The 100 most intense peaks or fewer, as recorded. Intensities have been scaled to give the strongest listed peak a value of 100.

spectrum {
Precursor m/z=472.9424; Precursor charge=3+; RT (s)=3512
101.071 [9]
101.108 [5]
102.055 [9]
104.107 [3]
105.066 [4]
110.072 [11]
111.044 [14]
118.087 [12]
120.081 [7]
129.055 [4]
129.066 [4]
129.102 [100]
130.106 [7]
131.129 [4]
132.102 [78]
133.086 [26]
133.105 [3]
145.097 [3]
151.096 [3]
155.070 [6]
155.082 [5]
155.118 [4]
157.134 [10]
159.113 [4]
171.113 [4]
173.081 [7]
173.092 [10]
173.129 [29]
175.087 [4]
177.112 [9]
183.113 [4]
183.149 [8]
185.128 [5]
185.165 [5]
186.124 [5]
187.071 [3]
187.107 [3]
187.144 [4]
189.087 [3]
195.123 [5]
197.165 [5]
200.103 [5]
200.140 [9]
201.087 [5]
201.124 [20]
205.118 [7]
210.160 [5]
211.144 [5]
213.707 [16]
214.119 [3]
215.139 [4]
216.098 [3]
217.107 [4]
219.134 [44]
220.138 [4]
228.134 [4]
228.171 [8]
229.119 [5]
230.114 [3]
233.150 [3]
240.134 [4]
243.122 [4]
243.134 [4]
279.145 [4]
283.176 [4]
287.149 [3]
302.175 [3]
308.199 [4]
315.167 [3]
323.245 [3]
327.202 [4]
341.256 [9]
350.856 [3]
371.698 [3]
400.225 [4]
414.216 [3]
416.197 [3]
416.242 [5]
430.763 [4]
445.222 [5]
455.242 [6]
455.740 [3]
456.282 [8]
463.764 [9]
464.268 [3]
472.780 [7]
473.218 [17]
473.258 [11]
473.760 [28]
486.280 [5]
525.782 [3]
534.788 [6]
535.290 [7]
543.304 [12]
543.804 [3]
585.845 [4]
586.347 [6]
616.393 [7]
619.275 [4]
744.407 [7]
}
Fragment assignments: 132.102 y(1), 219.134 y(2), 228.171 b(2), 341.256 b(3), 456.282 b(4), 486.280 b(9)²⁺, 201.124 y(2)-H2O, 210.160 b(2)-H2O, 211.144 b(2)-NH3, 323.245 b(3)-H2O, 327.202 b(6)-H2O²⁺, 534.788 b(10)-NH3²⁺, 101.108 a(1), 315.167 int NLS, 101.071 immonium Q, 133.105 y(1) M+1, 220.138 y(2) M+1, 535.290 b(10)-NH3²⁺ M+1
Likeliest peptide: KVLDSKTAQNLSI
Confidence: near certain
Other possibilities: none in contention
Mods: none
Elemental formula: C61H109N17O21
Mass error: +4.9 ppm
From protein: Protein diaphanous homolog 1 (DIAPH1, O60610)
Position in protein: 850-862
Taxon: Homo sapiens
Neutral mass: 1415.805 Da
Order not shown by the fragments: K1-V2, S5-Q9, N10-L11

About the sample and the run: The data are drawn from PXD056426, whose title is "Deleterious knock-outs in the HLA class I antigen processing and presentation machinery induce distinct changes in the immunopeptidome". The sample was sourced from Homo sapiens. Protease treatment was omitted before the peptides were measured. MS2 spectra: HCD, acquired on Q Exactive HF.